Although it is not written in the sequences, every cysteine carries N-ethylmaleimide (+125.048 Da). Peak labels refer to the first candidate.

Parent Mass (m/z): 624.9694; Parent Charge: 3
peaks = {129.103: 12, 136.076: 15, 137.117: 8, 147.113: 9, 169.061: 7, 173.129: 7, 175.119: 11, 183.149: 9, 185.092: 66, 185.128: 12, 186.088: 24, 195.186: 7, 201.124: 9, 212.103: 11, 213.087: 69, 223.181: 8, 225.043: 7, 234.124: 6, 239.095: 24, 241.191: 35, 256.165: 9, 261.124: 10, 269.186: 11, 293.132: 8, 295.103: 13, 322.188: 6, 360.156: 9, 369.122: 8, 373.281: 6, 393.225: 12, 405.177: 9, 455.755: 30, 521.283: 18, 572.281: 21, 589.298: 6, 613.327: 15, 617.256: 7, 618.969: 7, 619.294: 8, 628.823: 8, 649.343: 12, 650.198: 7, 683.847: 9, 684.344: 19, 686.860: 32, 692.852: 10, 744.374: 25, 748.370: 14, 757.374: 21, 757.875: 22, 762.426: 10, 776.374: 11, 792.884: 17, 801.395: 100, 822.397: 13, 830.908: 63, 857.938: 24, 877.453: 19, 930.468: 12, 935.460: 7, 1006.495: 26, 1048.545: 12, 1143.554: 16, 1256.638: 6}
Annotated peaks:
- 213.087: b2
- 185.092: a2
- 830.908: y13 2+
- 1006.495: y8
- 757.875: y12 2+ isotope
- 572.281: y9 2+
- 757.374: y12 2+
- 684.344: y11-NH3 2+
- 877.453: y7
- 521.283: y4
- 1143.554: y9
- 748.370: y12-H2O 2+
- 822.397: y13-NH3 2+
- 649.343: y5
- 393.225: y3
- 175.119: y1
- 762.426: y6
- 692.852: y11 2+
- 360.156: b3
- 405.177: internal-FEQ
- 683.847: y11-H2O 2+
- 619.294: p-NH3 3+
- 628.823: y10 2+
- 618.969: p-H2O 3+
- 617.256: b5
- 322.188: y2
- 1256.638: y10
Interpretation: [Delta:H(2)C(2)]-ADFEQLHEDLQQAFR [0.80]

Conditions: Origin (species): Drosophila melanogaster. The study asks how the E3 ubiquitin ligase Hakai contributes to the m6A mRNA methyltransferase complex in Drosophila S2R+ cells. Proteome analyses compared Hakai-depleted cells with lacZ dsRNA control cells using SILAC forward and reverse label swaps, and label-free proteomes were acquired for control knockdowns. Experimental condition: strain: S2R+; material: cells; silac mix: Hakai knockdown (heavy) vs lacZ control knockdown (light), forward. Digest: trypsin. Setup: Q Exactive Plus, HCD.